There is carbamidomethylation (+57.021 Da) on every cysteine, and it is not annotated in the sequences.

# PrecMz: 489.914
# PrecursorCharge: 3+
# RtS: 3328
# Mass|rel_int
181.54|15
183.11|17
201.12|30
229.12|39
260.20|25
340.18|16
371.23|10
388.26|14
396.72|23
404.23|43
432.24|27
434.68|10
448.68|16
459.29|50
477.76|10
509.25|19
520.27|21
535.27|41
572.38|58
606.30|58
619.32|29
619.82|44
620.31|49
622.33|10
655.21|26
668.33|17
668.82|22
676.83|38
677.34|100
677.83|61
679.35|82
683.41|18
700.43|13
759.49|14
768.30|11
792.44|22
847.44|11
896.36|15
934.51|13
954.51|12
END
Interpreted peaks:
201.12: a2
229.12: b2
260.20: y2
371.23: y3-NH3
388.26: y3
459.29: y4
520.27: y9^2
572.38: y5
620.31: y11^2
655.21: b6
668.82: y12-H2O^2
677.83: y12^2
683.41: y6-NH3
700.43: y6
768.30: b7
896.36: b8
Interpretation: LDAESDLQLAQIK and an aluminium ion in place of three protons (+23.958 Da), position not fixed by the fragments (prob. 0.90)
Protein: Proteasome activator complex subunit 4 (PSME4, Q14997); Organism: Homo sapiens

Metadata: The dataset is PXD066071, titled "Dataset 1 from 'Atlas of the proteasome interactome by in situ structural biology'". Source organism: Homo sapiens. Conditions of this sample: treatment: in situ SDA crosslinking with UV; fraction: SEC fraction 9. The peptides result from digestion with trypsin. Run on Orbitrap Eclipse.